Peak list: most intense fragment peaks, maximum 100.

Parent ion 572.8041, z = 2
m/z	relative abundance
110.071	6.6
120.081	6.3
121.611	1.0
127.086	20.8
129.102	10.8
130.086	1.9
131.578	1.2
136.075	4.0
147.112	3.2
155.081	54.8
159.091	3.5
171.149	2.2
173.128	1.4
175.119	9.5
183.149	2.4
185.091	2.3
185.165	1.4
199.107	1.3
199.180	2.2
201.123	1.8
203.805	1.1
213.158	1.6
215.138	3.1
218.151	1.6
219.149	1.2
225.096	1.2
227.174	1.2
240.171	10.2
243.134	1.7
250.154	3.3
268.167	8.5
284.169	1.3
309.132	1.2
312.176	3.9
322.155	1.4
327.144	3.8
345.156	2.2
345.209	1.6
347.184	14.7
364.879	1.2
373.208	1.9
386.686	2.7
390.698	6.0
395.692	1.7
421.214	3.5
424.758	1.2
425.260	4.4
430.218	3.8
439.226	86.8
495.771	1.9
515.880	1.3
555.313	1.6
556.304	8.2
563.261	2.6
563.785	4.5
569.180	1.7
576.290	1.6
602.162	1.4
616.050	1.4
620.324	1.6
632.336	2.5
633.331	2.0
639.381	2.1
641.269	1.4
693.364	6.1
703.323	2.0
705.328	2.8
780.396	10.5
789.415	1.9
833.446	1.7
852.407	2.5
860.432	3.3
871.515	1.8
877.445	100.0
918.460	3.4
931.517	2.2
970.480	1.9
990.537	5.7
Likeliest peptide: GPIPSHMIHR
Est. probability: 99%
Runners-up: none in contention
Modified residues: none | Chemical formula: C50H81N17O12S | Theoretical neutral mass: 1143.5971 Da | Precursor mass error: -3.0 ppm | Matched intensity: 76% | Bonds covered: 8 of 9 | Neutral mass: 1143.594 Da | Order not shown by the fragments: G1-P2
Annotated peaks: y1+ = 175.119; y2+ = 312.176; y3+ = 425.260; y4+ = 556.304; y5+ = 693.364; y5++ = 347.184; y6+ = 780.396; y6++ = 390.698; y7+ = 877.445; y7++ = 439.226; y8+ = 990.537; y8++ = 495.771; b2+ = 155.081; b3+ = 268.167; b8+ = 833.446; b9+ = 970.480; y7-NH3+ = 860.432; y7-H2O++ = 430.218; b3-H2O+ = 250.154; a2+ = 127.086; a3+ = 240.171; int. PS = 185.091; int. SH = 225.096; immonium H = 110.071

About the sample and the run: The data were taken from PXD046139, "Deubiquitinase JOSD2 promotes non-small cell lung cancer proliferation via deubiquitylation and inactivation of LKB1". The analysed material came from Homo sapiens. Conditions of this sample: material: cell lysate affinity pull-down. The protease used was trypsin. Instrument = Q Exactive Plus; fragmentation = HCD.